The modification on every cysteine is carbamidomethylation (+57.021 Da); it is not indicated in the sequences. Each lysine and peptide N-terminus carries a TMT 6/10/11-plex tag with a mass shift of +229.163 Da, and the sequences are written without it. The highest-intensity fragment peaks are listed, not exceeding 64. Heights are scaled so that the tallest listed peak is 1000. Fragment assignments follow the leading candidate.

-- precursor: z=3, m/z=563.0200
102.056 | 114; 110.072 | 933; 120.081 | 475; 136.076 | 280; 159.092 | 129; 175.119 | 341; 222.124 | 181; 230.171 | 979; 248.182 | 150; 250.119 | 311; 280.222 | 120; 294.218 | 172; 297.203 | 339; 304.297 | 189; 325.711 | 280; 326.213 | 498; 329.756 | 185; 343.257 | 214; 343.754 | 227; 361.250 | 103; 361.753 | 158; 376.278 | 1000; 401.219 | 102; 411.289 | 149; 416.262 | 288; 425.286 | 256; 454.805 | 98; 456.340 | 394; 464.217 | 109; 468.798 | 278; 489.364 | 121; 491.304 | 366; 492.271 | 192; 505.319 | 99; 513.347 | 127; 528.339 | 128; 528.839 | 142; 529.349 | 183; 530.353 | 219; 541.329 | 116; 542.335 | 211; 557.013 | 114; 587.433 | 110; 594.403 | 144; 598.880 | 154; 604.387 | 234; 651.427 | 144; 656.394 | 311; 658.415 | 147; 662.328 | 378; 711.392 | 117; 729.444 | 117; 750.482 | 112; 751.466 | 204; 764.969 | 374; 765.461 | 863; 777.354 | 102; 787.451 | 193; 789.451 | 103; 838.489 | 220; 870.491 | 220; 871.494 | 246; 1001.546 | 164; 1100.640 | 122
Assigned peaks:
120.081: F immonium
136.076: Y immonium
230.171: tag ion
294.218: b1 2+
343.754: b2 2+
376.278: y1
425.286: b3 2+
468.798: b4 2+
491.304: y2
492.271: y6-H2O 2+
542.335: b5 2+
557.013: parent-H2O 3+
587.433: b1
598.880: b6 2+
604.387: y3
656.394: b7 2+
751.466: y4
838.489: y5
1001.546: y6
1100.640: y7
Best hit: KVYSFLDK (near certain, 99%)
Modified residues: only the fixed ones
Formula: C72[13C]12H134N13[15N]3O19
Theoretical neutral mass: 1686.0325 Da
Bond coverage: 7 of 7
Source protein: Nucleoporin NUP188 (Nup188, F1LRC6)

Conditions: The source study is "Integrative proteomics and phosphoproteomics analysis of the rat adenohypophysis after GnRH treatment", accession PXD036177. This sample is of Rattus norvegicus origin. Proteins were digested with trypsin. Instrument: Q Exactive HF (fragmentation by HCD).